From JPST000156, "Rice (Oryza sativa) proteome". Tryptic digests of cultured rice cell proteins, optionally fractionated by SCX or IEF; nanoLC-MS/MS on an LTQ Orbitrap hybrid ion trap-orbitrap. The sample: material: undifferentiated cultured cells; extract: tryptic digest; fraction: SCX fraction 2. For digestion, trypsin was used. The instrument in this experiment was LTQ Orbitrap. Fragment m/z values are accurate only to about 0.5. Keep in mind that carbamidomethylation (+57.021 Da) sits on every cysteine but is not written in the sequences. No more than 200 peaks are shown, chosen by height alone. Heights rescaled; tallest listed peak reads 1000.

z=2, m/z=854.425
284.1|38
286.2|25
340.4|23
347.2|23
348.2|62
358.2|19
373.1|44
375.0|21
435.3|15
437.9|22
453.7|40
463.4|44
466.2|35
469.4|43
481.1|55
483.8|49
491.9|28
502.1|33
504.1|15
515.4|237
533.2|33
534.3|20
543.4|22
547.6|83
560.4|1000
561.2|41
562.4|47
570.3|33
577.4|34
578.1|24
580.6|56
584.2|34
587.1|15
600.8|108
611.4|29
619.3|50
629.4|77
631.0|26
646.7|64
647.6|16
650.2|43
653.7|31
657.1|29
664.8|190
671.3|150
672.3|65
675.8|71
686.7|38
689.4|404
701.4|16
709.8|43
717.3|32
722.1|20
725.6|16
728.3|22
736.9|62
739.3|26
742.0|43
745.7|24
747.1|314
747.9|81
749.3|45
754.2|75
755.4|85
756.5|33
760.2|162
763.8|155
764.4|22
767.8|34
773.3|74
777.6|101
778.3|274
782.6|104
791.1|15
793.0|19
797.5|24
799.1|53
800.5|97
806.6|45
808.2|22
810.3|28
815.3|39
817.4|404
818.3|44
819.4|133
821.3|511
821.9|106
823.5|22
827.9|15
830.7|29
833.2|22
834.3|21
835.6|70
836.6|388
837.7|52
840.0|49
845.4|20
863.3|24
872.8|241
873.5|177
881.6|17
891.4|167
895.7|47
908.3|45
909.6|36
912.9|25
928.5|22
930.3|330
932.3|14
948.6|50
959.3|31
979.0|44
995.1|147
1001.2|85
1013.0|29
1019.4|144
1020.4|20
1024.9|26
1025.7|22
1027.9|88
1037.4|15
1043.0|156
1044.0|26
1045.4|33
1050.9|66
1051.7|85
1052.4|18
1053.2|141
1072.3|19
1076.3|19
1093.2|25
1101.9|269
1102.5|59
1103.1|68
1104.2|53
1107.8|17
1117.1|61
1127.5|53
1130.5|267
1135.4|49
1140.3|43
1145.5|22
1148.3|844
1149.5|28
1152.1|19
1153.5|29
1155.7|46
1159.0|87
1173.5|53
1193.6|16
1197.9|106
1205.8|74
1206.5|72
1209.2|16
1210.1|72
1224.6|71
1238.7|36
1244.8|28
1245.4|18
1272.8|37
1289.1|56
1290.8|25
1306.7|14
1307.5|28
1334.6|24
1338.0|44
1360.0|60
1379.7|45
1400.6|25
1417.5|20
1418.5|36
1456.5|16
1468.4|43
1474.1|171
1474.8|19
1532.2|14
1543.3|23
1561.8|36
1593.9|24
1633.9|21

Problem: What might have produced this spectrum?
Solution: SLAETYLLQEPDNSK
Probability: 99%

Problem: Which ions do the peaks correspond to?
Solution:
- 348.2: y3
- 373.1: a4
- 502.1: b5
- 560.4: y5
- 561.2: y5 M+1
- 671.3: y6-H2O
- 689.4: y6
- 760.2: b7-H2O
- 778.3: b7
- 817.4: y7
- 818.3: y7 M+1
- 873.5: b8-H2O
- 891.4: b8
- 930.3: y8
- 1019.4: b9
- 1020.4: b9 M+1
- 1130.5: b10-H2O
- 1148.3: b10
- 1149.5: b10 M+1
- 1206.5: y10
- 1307.5: y11
- 1561.8: b14

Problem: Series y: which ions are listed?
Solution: y3, y5, y6, y7, y8, y10 and y11.